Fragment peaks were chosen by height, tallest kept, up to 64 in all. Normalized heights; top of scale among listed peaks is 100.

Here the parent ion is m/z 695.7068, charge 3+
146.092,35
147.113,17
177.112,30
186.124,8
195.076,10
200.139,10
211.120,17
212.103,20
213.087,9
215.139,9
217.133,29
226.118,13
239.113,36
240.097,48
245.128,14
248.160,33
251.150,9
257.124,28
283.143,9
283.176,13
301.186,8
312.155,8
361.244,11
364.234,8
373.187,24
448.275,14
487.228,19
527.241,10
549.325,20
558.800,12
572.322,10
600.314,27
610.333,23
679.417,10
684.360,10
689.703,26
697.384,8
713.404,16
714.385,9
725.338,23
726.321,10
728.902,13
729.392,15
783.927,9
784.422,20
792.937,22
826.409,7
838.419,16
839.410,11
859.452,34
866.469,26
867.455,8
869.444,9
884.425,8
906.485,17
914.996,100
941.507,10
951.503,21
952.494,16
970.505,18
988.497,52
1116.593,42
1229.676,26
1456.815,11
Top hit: QQPFQNLLKEYFTSLTK
Conf.: 99%
Alternative assignments: none close
Chemical formula: C97H149N23O28
Mass error: +2.1 ppm
Intensity explained: 72%
Bond coverage: 13 of 16
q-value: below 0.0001
Organism: Mus musculus
Observed mass: 2084.099 Da
Annotated peaks: y1 +K = 147.113; y2 +T = 248.160; y3 +L = 361.244; y4 +S = 448.275; y5 +T = 549.325; y7 +YF = 859.452; y8 +E = 988.497; y9 +K = 1116.593; y9++ = 558.800; y10 +L = 1229.676; y12 +NL = 1456.815; y12++ = 728.902; y13++ +Q = 792.937; y14++ +F = 866.469; y15++ +P = 914.996; y15+++ = 610.333; b2 +QQ = 257.124; y13-H2O++ = 783.927; y13-NH3++ = 784.422; y15-NH3++ = 906.485; b2-H2O = 239.113; b2-NH3 = 240.097; b6-H2O = 725.338; b6-NH3 = 726.321; b7-H2O = 838.419; b7-NH3 = 839.410; b8-H2O = 951.503; b8-NH3 = 952.494; p-H2O+++ = 689.703; int(LT) = 215.139; int(PF-CO) = 217.133; int(QP) = 226.118; int(PF) = 245.128; int(QPF) = 373.187; int(PFQN) = 487.228; int(PFQNL) = 600.314

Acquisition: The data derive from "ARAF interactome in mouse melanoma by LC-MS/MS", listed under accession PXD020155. Sample organism: Mus musculus. Proteolysis: trypsin. Fragmentation: HCD; instrument: Q Exactive HF-X.